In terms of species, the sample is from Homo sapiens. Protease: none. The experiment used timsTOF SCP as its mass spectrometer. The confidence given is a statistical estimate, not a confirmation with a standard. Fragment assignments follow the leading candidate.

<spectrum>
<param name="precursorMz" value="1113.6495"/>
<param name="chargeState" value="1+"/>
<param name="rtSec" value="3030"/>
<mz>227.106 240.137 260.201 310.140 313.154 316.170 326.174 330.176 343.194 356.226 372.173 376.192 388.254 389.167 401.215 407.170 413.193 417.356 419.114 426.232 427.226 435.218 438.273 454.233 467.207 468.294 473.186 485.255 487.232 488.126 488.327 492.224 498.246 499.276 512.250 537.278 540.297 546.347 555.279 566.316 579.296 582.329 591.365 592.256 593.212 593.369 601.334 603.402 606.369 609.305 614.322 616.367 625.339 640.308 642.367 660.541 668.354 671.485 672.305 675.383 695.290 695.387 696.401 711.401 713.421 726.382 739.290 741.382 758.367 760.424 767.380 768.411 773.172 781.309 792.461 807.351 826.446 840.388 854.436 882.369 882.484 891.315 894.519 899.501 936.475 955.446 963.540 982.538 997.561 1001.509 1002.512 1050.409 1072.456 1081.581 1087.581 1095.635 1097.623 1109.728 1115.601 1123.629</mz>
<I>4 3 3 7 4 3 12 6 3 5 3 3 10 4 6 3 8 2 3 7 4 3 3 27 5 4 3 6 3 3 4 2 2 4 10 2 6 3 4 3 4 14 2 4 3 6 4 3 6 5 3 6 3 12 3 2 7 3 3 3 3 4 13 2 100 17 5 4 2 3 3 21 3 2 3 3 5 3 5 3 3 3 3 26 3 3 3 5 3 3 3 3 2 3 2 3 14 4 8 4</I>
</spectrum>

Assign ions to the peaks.
y2 +KL = 260.201, y3 +Q = 388.254, y5 +EV = 616.367, y6 +P = 713.421, y7 +W = 899.501, b3 +TLW = 401.215, b6 +PEV = 726.382, b7 +Q = 854.436, b8 +K = 982.538, y6-NH3 = 696.401, b5-H2O = 609.305, a7 = 826.446, int(PEV) = 326.174, int(VQK) = 356.226, int(PEVQ) = 454.233, int(WPEV) = 512.250, int(PEVQK) = 582.329

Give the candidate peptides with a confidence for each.
TLWPEVQKL
Estimated probability: 0.99
Other candidates: none found